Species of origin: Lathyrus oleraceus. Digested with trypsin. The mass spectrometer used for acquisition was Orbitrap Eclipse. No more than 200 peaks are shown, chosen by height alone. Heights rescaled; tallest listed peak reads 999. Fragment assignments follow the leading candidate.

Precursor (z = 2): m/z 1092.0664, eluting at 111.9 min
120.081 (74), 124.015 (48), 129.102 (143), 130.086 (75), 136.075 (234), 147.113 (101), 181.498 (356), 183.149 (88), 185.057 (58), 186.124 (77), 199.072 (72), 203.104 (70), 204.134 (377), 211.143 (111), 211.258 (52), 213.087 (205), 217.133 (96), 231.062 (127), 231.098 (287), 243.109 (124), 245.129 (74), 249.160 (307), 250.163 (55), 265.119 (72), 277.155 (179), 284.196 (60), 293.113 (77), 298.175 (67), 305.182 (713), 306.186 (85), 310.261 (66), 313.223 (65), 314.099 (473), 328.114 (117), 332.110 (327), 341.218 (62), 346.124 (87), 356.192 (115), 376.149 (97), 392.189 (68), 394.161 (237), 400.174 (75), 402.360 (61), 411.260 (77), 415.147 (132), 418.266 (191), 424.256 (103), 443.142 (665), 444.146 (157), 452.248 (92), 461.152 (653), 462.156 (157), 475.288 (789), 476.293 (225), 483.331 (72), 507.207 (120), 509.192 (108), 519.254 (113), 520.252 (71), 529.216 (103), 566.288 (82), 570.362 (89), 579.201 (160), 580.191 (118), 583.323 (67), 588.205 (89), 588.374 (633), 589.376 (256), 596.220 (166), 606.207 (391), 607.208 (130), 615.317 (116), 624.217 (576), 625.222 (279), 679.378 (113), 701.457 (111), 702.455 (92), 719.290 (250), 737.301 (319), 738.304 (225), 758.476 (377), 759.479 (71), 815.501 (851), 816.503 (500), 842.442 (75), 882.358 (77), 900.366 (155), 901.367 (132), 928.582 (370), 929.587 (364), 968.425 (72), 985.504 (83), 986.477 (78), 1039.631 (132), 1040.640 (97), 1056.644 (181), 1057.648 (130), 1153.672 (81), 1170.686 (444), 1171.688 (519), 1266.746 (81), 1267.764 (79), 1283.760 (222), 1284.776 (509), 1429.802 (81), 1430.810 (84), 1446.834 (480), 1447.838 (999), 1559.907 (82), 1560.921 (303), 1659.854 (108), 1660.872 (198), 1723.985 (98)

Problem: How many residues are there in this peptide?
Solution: Length: 20 residues.

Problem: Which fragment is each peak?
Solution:
147.113 → y1 +K
204.134 → y2 +G
305.182 → y3 +T
418.266 → y4 +L
475.288 → y5 +G
588.374 → y6 +L
701.457 → y7 +I
758.476 → y8 +G
815.501 → y9 +G
928.582 → y10 +L
1056.644 → y11 +Q
1170.686 → y12 +N
1283.760 → y13 +L
1446.834 → y14 +Y
1559.907 → y15 +I
231.062 → b2 +DD
332.110 → b3 +T
461.152 → b4 +E
624.217 → b5 +Y
737.301 → b6 +I
900.366 → b7 +Y
129.102 → y1-18
130.086 → y1-17
186.124 → y2-18
570.362 → y6-18
1153.672 → y12-17
1266.746 → y13-17
1429.802 → y14-17
314.099 → b3-18
443.142 → b4-18
606.207 → b5-18
719.290 → b6-18
882.358 → b7-18
596.220 → a5
203.104 → TE-28 internal
213.087 → TE-18 internal
231.098 → TE internal
243.109 → NQ internal
249.160 → YI-28 internal
265.119 → EY-28 internal
277.155 → YI internal
284.196 → GIL internal
293.113 → EY internal
328.114 → DTE-18 internal
341.218 → LGGI internal
346.124 → DTE internal
356.192 → LNQ internal
376.149 → TEY-18 internal
394.161 → TEY internal
509.192 → DTEY internal
519.254 → YLNQ internal
136.075 → imm. Y
250.163 → YI-28 internal iso1
306.186 → y3 iso1
444.146 → b4-18 iso1
462.156 → b4 iso1
476.293 → y5 iso1
589.376 → y6 iso1
607.208 → b5-18 iso1
625.222 → b5 iso1
702.455 → y7 iso1
738.304 → b6 iso1
759.479 → y8 iso1
816.503 → y9 iso1
901.367 → b7 iso1
929.587 → y10 iso1
1057.648 → y11 iso1
1171.688 → y12 iso1
1430.810 → y14-17 iso1

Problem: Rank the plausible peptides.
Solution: {"DDTEYIYLNQLGGILGLTGK": 0.99}